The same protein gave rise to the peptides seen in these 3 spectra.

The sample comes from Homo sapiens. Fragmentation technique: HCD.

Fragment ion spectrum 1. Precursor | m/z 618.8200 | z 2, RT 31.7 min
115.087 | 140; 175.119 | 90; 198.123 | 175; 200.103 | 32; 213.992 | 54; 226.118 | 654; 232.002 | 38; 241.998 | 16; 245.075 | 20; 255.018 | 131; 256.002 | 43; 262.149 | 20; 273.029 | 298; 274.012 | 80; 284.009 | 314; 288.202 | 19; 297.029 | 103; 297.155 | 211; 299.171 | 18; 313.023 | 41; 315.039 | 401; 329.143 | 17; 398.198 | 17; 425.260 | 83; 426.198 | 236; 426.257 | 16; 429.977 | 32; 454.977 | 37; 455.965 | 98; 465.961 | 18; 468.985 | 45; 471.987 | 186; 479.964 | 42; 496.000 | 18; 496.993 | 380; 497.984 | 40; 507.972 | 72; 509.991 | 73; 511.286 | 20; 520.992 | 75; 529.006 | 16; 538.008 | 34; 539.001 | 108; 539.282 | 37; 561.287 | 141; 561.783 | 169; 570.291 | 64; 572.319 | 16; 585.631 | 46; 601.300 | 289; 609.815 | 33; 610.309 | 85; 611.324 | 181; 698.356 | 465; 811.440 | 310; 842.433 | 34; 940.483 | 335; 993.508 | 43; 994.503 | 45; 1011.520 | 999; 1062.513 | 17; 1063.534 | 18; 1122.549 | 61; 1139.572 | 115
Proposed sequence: PQAEISGEHLR
Chance of being right: 99%
Could also be: nothing close
Explained peaks:
ion	m/z
y1	175.119
a2	198.123
int QA	200.103
b2	226.118
y2	288.202
b3	297.155
int QAE	329.143
y3	425.260
b4	426.198
a5	511.286
b5	539.282
y10-H2O²⁺	561.287
y10-NH3²⁺	561.783
y10²⁺	570.291
parent-H2O²⁺	609.815
parent-NH3²⁺	610.309
y5	611.324
y6	698.356
y7	811.440
y8	940.483
y9-H2O	993.508
y9-H2O iso1	994.503
y9	1011.520
b10	1062.513
y10-NH3	1122.549
y10	1139.572

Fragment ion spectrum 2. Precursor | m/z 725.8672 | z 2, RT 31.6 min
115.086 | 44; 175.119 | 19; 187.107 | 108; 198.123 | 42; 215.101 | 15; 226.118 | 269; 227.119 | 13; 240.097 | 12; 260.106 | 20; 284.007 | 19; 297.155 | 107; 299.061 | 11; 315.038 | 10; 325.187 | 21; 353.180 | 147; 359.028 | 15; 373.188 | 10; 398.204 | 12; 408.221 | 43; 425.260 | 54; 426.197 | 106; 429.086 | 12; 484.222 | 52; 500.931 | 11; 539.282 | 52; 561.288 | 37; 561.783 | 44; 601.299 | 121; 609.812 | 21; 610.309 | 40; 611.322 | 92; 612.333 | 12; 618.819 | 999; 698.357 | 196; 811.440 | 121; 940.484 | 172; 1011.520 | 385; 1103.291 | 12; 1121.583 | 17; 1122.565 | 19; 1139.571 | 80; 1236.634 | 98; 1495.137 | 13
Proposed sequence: DVPQAEISGEHLR
Chance of being right: 99%
Could also be: nothing close
Explained peaks:
ion	m/z
y1	175.119
a2	187.107
int PQ-CO	198.123
b2	215.101
int PQ	226.118
int PQ iso1	227.119
int PQA	297.155
int VPQ	325.187
y3	425.260
int PQAE	426.197
int PQAEI	539.282
y10-H2O²⁺	561.288
y10-NH3²⁺	561.783
y11-H2O²⁺	609.812
y11-NH3²⁺	610.309
y5	611.322
y11²⁺	618.819
y6	698.357
y7	811.440
y8	940.484
y9	1011.520
y10	1139.571
y11	1236.634

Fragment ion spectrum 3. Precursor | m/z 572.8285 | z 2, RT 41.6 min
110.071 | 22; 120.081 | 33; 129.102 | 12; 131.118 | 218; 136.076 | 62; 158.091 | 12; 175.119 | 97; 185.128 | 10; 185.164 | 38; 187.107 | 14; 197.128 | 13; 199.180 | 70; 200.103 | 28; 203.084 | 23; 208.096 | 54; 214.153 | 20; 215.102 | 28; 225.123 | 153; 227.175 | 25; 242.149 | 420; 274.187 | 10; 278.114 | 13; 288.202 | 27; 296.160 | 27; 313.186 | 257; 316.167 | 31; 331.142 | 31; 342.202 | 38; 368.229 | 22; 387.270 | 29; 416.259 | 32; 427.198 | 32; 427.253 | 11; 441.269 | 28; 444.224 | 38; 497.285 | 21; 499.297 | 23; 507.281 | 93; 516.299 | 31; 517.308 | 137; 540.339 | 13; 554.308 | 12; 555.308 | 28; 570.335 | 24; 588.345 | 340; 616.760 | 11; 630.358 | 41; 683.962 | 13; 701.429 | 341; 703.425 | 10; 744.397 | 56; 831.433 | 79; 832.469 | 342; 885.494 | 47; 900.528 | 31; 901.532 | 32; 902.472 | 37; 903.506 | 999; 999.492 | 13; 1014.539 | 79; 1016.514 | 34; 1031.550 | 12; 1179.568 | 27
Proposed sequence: LQAMLATQLR
Chance of being right: 99%
Could also be: nothing close
Explained peaks:
ion	m/z
y1-NH3	158.091
y1	175.119
int LA	185.128
int QA	200.103
int AM	203.084
a2	214.153
b2-NH3	225.123
b2	242.149
y2	288.202
b3-NH3	296.160
b3	313.186
int AML	316.167
int QAM	331.142
y3	416.259
b4-NH3	427.198
b4	444.224
y4-H2O	499.297
y9-H2O²⁺	507.281
y4	517.308
y5-H2O	570.335
y5	588.345
y6	701.429
y7	832.469
y8-H2O	885.494
y8	903.506
y9-NH3	1014.539

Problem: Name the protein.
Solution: Glypican-1 (GPC1, P35052).

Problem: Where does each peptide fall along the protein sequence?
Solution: DVPQAEISGEHLR (48-60), PQAEISGEHLR (50-60), LQAMLATQLR (96-105).

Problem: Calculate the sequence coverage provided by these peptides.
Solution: Out of 558 residues, 23; that is 4%.